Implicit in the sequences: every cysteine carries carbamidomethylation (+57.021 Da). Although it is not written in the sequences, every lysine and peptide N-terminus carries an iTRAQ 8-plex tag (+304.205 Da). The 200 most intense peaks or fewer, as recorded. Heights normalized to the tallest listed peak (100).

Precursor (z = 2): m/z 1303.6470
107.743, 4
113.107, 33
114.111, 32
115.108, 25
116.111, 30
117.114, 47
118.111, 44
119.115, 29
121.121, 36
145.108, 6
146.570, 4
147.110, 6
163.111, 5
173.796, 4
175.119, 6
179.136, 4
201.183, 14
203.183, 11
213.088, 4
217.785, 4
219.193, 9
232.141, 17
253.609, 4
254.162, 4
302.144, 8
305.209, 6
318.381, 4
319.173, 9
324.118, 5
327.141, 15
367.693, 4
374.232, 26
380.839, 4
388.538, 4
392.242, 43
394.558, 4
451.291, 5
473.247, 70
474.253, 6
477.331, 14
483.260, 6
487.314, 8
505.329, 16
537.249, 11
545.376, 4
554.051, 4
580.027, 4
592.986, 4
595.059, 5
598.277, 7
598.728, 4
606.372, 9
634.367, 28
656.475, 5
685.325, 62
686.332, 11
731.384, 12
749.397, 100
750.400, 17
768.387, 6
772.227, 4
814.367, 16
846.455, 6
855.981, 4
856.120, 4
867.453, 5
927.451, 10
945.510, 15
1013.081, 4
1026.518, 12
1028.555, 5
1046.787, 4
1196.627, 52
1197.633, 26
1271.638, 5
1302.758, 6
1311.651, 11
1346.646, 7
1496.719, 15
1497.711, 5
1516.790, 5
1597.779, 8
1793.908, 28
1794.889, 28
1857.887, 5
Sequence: SLEDPVTGQDGIVIEPDAM(ox)SGR
Confidence: 99%
Modified residues: oxidation on M19; Elemental formula: C102[13C]7H180N29[15N]O41S; Theoretical neutral mass: 2605.2848 Da; Mass error: -2.1 ppm; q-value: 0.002; Source protein: Uncharacterized protein (PTTT1_LOCUS25692, A0A8J9SA99); Taxon: Phaeodactylum tricornutum; Neutral mass: 2605.279 Da; Stretches of unproven order: T7-I12, V13-D17, A18-M19
Peak identities:
* 113.11 = reporter ion
* 114.11 = reporter ion
* 115.11 = reporter ion
* 116.11 = reporter ion
* 117.11 = reporter ion
* 118.11 = reporter ion
* 119.12 = reporter ion
* 121.12 = reporter ion
* 175.12 = y1
* 232.14 = y2
* 302.14 = y3-NH3
* 319.17 = y3
* 392.24 = b1
* 473.25 = y5-CH4SO
* 474.25 = y5-CH4SO isotope
* 477.33 = a2
* 483.26 = internal PVTGQ
* 487.31 = b2-H2O
* 505.33 = b2
* 537.25 = y5
* 606.37 = a3
* 634.37 = b3
* 685.33 = y7-CH4SO
* 686.33 = y7-CH4SO isotope
* 731.38 = b4-H2O
* 749.40 = b4
* 750.40 = b4 isotope
* 814.37 = y8-CH4SO
* 846.46 = b5
* 927.45 = y9-CH4SO
* 945.51 = b6
* 1026.52 = y10-CH4SO
* 1028.56 = b7-H2O
* 1196.63 = y12-CH4SO
* 1197.63 = y12-CH4SO isotope
* 1311.65 = y13-CH4SO
* 1516.79 = b12
* 1597.78 = y16-CH4SO
* 1793.91 = y18-CH4SO
* 1857.89 = y18

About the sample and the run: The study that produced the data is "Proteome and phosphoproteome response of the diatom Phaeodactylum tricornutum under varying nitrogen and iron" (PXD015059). The sample derives from Phaeodactylum tricornutum. The enzyme used for digestion was trypsin. Instrument = LTQ Orbitrap Velos.